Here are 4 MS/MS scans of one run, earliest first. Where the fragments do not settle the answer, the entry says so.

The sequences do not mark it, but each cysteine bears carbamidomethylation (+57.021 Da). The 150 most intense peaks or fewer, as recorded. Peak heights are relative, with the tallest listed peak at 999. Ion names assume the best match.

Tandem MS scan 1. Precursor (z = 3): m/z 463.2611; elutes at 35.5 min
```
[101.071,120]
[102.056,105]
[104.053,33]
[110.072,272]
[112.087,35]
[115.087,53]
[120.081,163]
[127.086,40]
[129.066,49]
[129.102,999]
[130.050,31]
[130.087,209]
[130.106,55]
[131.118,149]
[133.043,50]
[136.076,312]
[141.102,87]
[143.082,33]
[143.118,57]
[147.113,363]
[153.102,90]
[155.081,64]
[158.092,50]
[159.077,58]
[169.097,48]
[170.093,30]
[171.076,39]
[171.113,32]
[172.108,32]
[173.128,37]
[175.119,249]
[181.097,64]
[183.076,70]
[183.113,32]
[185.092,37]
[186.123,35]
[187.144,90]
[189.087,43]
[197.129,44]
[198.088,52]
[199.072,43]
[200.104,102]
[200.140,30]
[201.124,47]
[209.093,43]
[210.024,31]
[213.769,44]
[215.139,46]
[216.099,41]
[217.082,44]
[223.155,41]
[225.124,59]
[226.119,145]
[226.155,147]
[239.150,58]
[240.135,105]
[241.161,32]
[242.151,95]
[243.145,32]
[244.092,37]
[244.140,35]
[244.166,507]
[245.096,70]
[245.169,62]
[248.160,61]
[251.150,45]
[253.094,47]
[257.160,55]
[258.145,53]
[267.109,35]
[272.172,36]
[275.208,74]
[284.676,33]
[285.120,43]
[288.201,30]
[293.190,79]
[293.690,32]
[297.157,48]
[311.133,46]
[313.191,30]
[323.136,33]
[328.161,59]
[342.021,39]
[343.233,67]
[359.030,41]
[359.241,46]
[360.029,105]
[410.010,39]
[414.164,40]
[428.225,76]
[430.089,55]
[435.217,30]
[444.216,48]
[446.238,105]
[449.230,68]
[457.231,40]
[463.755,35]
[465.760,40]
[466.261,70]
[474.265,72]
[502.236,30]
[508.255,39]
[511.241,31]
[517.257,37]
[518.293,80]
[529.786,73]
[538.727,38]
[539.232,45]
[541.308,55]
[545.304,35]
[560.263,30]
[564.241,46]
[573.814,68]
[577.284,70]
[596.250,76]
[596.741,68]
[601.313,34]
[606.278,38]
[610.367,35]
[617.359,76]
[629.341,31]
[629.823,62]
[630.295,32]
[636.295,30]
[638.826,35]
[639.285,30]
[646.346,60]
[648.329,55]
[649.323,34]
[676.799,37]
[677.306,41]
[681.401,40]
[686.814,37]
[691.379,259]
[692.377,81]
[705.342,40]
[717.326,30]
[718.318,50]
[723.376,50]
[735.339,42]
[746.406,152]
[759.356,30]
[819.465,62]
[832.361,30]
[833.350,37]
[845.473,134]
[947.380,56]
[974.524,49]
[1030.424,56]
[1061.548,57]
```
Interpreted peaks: 147.113 (y1) | 248.160 (y2) | 466.261 (y4) | 691.379 (y6) | 819.465 (y7) | 474.265 (y8++) | 573.814 (y10++) | 242.151 (b2) | 313.191 (b3) | 129.102 (y1-H2O) | 130.087 (y1-NH3) | 449.230 (y4-NH3) | 465.760 (y8-NH3++) | 529.786 (y9-NH3++) | 629.341 (y11-NH3++) | 225.124 (b2-NH3) | 101.071 (Q immonium) | 120.081 (F immonium) | 130.106 (y1-H2O isotope) | 692.377 (y6 isotope)
Suggested sequence: LQAQQKPQAFTK (highly likely, 90%)
PTMs: none | Precursor error: -0.3 ppm

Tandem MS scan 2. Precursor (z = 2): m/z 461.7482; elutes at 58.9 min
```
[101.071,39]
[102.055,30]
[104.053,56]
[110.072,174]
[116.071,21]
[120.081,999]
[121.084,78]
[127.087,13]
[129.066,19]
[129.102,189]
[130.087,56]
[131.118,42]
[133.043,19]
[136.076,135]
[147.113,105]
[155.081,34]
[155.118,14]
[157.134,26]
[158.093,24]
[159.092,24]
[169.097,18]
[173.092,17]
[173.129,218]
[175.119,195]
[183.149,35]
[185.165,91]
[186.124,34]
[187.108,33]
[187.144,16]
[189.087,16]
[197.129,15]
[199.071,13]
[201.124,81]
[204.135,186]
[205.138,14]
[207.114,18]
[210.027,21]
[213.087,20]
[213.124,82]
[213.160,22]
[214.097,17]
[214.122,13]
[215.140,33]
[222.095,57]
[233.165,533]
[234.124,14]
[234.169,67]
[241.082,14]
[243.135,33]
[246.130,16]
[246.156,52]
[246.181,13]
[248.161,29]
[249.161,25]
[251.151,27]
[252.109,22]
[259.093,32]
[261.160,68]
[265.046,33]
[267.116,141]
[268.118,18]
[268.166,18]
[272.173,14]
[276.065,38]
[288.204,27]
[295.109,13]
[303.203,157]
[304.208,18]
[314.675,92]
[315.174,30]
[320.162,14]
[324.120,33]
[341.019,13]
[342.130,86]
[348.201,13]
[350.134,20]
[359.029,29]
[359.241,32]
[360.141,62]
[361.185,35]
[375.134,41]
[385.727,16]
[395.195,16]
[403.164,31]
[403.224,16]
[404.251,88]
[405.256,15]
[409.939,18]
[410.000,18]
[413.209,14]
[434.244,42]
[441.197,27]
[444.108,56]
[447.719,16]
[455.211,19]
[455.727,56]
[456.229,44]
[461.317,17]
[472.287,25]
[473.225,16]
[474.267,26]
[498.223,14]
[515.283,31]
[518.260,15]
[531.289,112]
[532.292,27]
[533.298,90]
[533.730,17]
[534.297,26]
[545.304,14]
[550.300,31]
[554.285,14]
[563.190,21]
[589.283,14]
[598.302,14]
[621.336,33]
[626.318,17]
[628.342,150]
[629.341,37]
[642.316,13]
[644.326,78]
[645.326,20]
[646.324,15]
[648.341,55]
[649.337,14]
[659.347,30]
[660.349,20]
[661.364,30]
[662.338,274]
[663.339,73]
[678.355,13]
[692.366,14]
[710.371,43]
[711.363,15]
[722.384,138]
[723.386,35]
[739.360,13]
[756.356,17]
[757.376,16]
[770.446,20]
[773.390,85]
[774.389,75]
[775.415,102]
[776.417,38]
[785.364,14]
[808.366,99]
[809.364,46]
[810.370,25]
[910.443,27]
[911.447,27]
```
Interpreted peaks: 147.113 (y1) | 204.135 (y2) | 303.203 (y3) | 404.251 (y4) | 533.298 (y5) | 662.338 (y6) | 775.415 (y7) | 261.160 (b2) | 129.102 (y1-H2O) | 130.087 (y1-NH3) | 186.124 (y2-H2O) | 187.108 (y2-NH3) | 515.283 (y5-H2O) | 644.326 (y6-H2O) | 233.165 (a2) | 173.129 (int. TV-CO) | 201.124 (int. TV) | 215.140 (int. LE-CO) | 241.082 (int. EE-H2O) | 243.135 (int. LE) | 259.093 (int. EE) | 342.130 (int. EET-H2O) | 360.141 (int. EET) | 473.225 (int. LEET) | 102.055 (E immonium) | 120.081 (F immonium) | 121.084 (F immonium isotope) | 205.138 (y2 isotope) | 234.169 (a2 isotope) | 304.208 (y3 isotope) | 405.256 (y4 isotope) | 534.297 (y5 isotope) | 645.326 (y6-H2O isotope) | 646.324 (y6-H2O 2nd isotope) | 663.339 (y6 isotope) | 776.417 (y7 isotope)
Suggested sequence: FLEETVGK (almost certain, 99%)
PTMs: none | Precursor error: +1.2 ppm

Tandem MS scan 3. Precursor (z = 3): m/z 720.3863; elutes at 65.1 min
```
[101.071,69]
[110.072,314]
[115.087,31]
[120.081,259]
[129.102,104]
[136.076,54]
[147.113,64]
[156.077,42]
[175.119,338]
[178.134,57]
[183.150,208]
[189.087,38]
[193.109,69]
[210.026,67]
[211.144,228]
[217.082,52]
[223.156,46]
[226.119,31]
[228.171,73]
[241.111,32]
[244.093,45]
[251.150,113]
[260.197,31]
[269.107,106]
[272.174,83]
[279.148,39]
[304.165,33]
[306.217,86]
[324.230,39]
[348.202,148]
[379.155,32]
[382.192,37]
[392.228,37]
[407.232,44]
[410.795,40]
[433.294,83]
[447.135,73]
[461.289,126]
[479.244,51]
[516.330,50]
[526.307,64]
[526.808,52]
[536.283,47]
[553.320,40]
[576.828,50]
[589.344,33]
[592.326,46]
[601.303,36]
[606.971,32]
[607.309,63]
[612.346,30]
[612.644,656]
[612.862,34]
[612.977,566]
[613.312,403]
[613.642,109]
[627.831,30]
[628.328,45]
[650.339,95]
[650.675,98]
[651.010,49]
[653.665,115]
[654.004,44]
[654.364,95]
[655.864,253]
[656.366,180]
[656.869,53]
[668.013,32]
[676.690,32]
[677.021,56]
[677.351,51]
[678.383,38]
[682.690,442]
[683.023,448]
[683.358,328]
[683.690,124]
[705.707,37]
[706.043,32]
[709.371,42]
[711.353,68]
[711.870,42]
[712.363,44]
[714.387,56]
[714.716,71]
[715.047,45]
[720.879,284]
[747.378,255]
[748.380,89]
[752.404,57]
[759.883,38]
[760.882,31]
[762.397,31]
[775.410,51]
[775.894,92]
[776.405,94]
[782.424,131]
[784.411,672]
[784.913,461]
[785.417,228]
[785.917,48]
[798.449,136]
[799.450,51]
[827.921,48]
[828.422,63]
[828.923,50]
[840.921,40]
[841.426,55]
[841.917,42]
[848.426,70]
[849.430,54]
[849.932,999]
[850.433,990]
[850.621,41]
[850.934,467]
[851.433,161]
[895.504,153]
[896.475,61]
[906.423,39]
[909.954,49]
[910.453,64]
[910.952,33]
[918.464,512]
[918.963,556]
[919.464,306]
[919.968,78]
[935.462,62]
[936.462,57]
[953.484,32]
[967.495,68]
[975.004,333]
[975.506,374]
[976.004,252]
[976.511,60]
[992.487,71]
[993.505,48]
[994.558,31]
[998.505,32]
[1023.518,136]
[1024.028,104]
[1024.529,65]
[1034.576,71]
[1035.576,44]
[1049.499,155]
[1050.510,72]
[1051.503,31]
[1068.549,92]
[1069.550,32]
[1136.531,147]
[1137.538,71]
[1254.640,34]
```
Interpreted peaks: no ion series assigned
Suggested sequence: unassigned

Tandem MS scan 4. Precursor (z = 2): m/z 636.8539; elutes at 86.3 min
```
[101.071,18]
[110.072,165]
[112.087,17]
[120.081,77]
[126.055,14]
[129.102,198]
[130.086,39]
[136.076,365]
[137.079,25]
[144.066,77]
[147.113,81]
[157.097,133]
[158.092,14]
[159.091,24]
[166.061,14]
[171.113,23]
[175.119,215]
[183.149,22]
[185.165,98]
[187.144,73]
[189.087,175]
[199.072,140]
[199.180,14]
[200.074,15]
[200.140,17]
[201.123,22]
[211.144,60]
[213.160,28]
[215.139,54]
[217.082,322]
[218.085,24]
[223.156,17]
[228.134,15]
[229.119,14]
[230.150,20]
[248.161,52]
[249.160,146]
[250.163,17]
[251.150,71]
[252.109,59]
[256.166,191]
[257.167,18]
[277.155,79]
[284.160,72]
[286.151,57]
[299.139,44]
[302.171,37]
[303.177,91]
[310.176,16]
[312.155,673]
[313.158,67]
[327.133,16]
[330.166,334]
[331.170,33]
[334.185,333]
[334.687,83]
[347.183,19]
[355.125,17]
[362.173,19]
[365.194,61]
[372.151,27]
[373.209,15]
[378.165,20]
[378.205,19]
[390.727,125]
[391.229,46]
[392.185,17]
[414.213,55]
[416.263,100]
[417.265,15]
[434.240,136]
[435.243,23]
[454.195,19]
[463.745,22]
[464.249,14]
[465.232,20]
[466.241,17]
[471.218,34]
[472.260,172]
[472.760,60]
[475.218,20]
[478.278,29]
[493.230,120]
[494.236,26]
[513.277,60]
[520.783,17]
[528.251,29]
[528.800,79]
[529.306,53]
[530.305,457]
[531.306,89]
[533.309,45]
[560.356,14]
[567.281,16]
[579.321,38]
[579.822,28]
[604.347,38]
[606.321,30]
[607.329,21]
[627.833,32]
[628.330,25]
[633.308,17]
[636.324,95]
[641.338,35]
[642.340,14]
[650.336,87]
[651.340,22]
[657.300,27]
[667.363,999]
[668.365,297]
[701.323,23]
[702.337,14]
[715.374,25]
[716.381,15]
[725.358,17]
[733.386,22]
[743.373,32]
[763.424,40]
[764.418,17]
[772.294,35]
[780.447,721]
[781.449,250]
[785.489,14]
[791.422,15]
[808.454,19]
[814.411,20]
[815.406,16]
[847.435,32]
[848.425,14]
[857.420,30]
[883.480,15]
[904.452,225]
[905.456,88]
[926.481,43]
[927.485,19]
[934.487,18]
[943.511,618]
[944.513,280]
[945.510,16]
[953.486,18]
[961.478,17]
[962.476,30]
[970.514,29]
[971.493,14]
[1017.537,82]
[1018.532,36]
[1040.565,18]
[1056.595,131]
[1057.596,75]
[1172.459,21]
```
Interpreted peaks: 147.113 (y1) | 248.161 (y2) | 434.240 (y3) | 533.309 (y4) | 604.347 (y5) | 733.386 (y6) | 847.435 (y7) | 904.452 (y8) | 1017.537 (y9) | 157.097 (b2) | 256.166 (b3) | 130.086 (y1-NH3) | 230.150 (y2-H2O) | 715.374 (y6-H2O) | 129.102 (a2) | 159.091 (W immonium) | 257.167 (b3 isotope) | 435.243 (y3 isotope) | 716.381 (y6-H2O isotope) | 905.456 (y8 isotope) | 1018.532 (y9 isotope)
Suggested sequence: GVVIGNEAVWTK (highly likely, 90%)
PTMs: none | Precursor error: +4.6 ppm

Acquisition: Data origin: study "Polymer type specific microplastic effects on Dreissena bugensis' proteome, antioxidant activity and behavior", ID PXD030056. The specimen is from Dreissena rostriformis bugensis. Sample details: material: digestive gland. Protein digestion was performed with trypsin. Data acquired on Q Exactive HF-X.